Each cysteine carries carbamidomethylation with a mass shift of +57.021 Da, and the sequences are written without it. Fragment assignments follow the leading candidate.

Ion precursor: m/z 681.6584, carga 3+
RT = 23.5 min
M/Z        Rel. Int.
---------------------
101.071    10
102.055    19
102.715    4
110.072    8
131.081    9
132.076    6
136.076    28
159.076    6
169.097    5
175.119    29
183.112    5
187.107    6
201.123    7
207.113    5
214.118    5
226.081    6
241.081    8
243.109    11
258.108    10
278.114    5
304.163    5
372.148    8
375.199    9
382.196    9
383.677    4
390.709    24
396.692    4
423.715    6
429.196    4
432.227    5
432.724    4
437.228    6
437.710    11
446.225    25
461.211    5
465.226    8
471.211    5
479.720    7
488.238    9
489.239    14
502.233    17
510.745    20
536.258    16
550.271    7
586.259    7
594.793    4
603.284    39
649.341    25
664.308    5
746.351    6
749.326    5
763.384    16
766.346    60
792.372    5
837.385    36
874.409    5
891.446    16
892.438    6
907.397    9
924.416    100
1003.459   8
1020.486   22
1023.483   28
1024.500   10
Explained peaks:
m/z 101.071: imm Q
m/z 102.055: imm E
m/z 110.072: imm H
m/z 131.081: int SA-CO
m/z 136.076: imm Y
m/z 159.076: int SA
m/z 169.097: int VS-H2O
m/z 175.119: y1
m/z 187.107: int VS
m/z 214.118: b2
m/z 243.109: int NQ
m/z 258.108: int QE
m/z 278.114: int YN
m/z 304.163: y2
m/z 372.148: int NQE
m/z 375.199: y3
m/z 382.196: b7++
m/z 383.677: y6++
m/z 437.710: b8-NH3++
m/z 446.225: b8++
m/z 489.239: y4
m/z 502.233: b9-NH3++
m/z 510.745: b9++
m/z 536.258: b5
m/z 586.259: y5-NH3
m/z 594.793: b11-H2O++
m/z 603.284: y5
m/z 649.341: b6
m/z 746.351: b7-NH3
m/z 749.326: y6-NH3
m/z 763.384: b7
m/z 766.346: y6
m/z 837.385: y7
m/z 874.409: b8-NH3
m/z 891.446: b8
m/z 907.397: y8-NH3
m/z 924.416: y8
m/z 1003.459: b9-NH3
m/z 1020.486: b9
m/z 1023.483: y9
Call: VNNHALNQEVSAYNNAER (99%)
Elemental formula: C84H131N29O31
Calculated monoisotopic mass: 2041.9566 Da
Bond coverage: 14 of 17
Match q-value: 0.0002
Protein: Apolipoprotein B-100 isoform X1 (apobb.1, A0A1S3M8X5)
Residues: 1893-1910
Taxon: Salmo salar
Precursor neutral mass: 2041.953 Da

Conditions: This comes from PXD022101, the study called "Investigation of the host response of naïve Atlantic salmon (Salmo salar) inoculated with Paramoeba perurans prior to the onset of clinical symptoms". The sample under study is from Salmo salar. Proteolysis was carried out with trypsin. Setup: Q Exactive, HCD.